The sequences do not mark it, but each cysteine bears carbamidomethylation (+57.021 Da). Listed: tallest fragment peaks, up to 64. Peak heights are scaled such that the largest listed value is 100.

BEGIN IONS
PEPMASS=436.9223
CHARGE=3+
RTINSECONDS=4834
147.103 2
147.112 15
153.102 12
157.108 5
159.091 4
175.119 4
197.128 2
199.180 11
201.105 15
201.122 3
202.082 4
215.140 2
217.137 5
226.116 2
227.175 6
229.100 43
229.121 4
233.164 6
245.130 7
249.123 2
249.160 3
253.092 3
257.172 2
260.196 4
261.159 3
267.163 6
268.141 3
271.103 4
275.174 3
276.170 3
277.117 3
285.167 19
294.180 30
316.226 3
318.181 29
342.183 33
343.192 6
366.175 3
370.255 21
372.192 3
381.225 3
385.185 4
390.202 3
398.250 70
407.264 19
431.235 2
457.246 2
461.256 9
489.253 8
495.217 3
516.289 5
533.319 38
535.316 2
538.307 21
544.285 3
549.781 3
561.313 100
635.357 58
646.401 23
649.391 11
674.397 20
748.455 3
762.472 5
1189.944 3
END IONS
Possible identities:
* RQLYLPMLFK, probability 0.99
Chemical formula: C63H101N15O13S; Error: +2.0 ppm; Explained intensity: 79%; Bonds covered: 8 of 9; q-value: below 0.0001; Protein match: Exportin-1 (XPO1, O14980); Protein positions: 406-415; Protein's organism: Homo sapiens; Neutral mass: 1307.745 Da; Order not fixed by the main ion series: R1-Q2
Annotation: y(1) = 147.112, y(2) = 294.180, y(3) = 407.264, y(4) = 538.307, y(5) = 635.357, y(5)^2 = 318.181, b(2) = 285.167, b(3) = 398.250, b(4) = 561.313, b(5) = 674.397, y(2)-H2O = 276.170, b(2)-NH3 = 268.141, b(3)-NH3 = 381.225, b(4)-NH3 = 544.285, a(2) = 257.172, a(3) = 370.255, a(4) = 533.319, a(5) = 646.401, int PM-CO = 201.105, int ML-CO = 217.137, int PM = 229.100, int LF-CO = 233.164, int ML = 245.130, int LF = 261.159, int LPM = 342.183, int PMLF = 489.253

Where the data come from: Sample from Homo sapiens. Sample details: strain: RPTEC/TERT1; material: renal proximal tubular epithelial cells; genotype: APEX2 only; extract: streptavidin enrichment of biotinylated proteins. The protease used was trypsin. Spectrometer: Q Exactive.